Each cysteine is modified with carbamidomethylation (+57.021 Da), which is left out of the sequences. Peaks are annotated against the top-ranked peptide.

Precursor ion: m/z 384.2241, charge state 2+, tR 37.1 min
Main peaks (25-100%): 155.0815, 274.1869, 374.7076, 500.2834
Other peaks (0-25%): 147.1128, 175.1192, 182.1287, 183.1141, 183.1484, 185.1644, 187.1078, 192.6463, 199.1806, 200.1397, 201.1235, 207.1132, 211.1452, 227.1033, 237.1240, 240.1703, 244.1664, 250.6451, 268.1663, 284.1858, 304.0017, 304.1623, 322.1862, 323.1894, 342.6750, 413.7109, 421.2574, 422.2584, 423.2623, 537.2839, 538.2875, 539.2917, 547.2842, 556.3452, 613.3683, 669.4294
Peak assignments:
| m/z | ion |
|---|---|
| 155.0815 | b2 |
| 175.1192 | y1 |
| 183.1484 | PL-CO internal |
| 211.1452 | PL internal |
| 227.1033 | PE internal |
| 240.1703 | a3 |
| 250.6451 | y4²⁺ |
| 268.1663 | b3 |
| 274.1869 | y2 |
| 500.2834 | y4 |
| 613.3683 | y5 |
Leading candidate: GPLPEVR 75%

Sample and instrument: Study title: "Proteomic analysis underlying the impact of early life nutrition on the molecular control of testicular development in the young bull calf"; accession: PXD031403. Biological source: Bos taurus. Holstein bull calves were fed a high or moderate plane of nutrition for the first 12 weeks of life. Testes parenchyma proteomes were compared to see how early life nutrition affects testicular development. Experimental condition: material: testes parenchyma. The peptides come from proteins digested with trypsin. Data were collected with HCD fragmentation on Q Exactive.